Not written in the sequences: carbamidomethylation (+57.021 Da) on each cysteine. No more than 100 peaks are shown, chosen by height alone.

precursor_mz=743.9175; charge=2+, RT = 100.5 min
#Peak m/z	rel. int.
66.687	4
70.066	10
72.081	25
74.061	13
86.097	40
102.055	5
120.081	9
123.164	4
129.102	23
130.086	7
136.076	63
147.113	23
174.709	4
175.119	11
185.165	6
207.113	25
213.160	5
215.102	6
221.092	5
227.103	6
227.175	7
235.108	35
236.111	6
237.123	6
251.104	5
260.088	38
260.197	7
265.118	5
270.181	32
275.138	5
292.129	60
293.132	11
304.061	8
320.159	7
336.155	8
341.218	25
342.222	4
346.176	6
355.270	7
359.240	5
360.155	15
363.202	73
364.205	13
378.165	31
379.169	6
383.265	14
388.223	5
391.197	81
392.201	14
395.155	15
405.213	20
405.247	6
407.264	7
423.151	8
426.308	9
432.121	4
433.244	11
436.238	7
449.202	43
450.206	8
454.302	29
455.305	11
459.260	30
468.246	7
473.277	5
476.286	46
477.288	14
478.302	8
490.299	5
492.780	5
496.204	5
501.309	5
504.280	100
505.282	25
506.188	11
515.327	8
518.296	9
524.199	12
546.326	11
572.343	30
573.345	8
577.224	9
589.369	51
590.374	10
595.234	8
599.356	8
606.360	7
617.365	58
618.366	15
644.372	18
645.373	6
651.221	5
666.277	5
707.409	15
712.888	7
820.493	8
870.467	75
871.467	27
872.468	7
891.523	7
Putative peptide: AYGVLLPEEGVALR (confidence 99%)
Modifications: none
Theoretical neutral mass: 1485.8191 Da
Precursor mass error: +0.9 ppm
Bond coverage: 9 of 13
Protein's organism: Cryptococcus neoformans
Measured neutral mass: 1485.820 Da
Order taken from the database: A1-Y2, P7-E8, G10-V11, A12-L13
Annotation: {"70.066": "P immonium", "72.081": "V immonium", "86.097": "L/I immonium", "102.055": "E immonium", "136.076": "Y immonium", "175.119": "y1", "185.165": "int VL-CO", "207.113": "a2", "213.160": "int VL", "221.092": "int YG", "227.103": "int PE", "227.175": "int LL", "235.108": "b2", "236.111": "b2 isotope", "270.181": "int GVL", "292.129": "b3", "293.132": "b3 isotope", "320.159": "int YGV", "341.218": "int GVAL", "342.222": "int GVAL isotope", "359.240": "y3", "363.202": "a4", "364.205": "a4 isotope", "383.265": "int GVLL", "391.197": "b4", "392.201": "b4 isotope", "433.244": "int YGVL", "476.286": "a5", "477.288": "a5 isotope", "504.280": "b5", "505.282": "b5 isotope", "515.327": "y5", "589.369": "a6", "590.374": "a6 isotope", "599.356": "b6-H2O", "617.365": "b6", "618.366": "b6 isotope", "644.372": "y6", "645.373": "y6 isotope", "870.467": "y8", "871.467": "y8 isotope", "872.468": "y8 2nd isotope"}
Probably mixed in: SGDYTAALTQAFIK [z=2] - y1 147.113, b3 260.088, y2 260.197, y3 407.264, b4 423.151, y4 478.302, b5 524.199, b6 595.234, y5 606.360, b7 666.277, y6 707.409, y7 820.493, y8 891.523

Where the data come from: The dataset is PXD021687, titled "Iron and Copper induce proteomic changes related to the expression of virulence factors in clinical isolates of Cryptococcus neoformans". Sample species: Cryptococcus neoformans VNI. Sample conditions: strain: clinical isolate 2807 (VNI); material: cytoplasmic protein extract of yeast cells; medium: minimal medium. Protease: trypsin. Mass spectrometer used: Q Exactive HF.